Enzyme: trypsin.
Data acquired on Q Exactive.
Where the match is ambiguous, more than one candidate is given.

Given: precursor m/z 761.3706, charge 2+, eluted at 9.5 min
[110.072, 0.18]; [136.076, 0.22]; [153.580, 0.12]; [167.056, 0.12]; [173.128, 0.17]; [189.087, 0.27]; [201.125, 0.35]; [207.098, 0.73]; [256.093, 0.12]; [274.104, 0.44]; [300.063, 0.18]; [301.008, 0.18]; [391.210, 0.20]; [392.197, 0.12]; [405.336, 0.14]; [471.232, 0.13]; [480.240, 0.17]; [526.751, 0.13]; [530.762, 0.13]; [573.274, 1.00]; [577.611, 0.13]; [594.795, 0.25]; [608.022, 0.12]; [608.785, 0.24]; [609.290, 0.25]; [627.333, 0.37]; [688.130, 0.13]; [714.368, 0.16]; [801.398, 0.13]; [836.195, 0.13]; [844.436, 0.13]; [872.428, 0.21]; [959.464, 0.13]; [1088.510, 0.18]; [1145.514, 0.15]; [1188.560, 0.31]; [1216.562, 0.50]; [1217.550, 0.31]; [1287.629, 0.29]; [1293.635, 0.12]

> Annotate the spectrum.
ion	m/z
b11++	573.27
y2	207.10
b12	1216.56
internal SEG	274.10
b5	627.33
internal VT	201.13
y13	1287.63
y2-H2O	189.09
b12++ M+1	609.29
b12++	608.79
immonium Y	136.08
b8	872.43
b3	391.21
b10	1088.51
immonium H	110.07
internal VT-CO	173.13
b9++	480.24
b6	714.37
b11	1145.51
b9-H2O++	471.23
b9	959.46
a8	844.44
b7	801.40
internal SEG-H2O	256.09
b7-H2O++	392.20

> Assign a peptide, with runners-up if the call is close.
YARHVSSASEGAVTS, probability 0.99

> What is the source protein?
Dihydroxy-acid dehydratase (ilvD, A0A0K2GGT9), residues 543 to 557.

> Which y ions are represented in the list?
y2 and y13.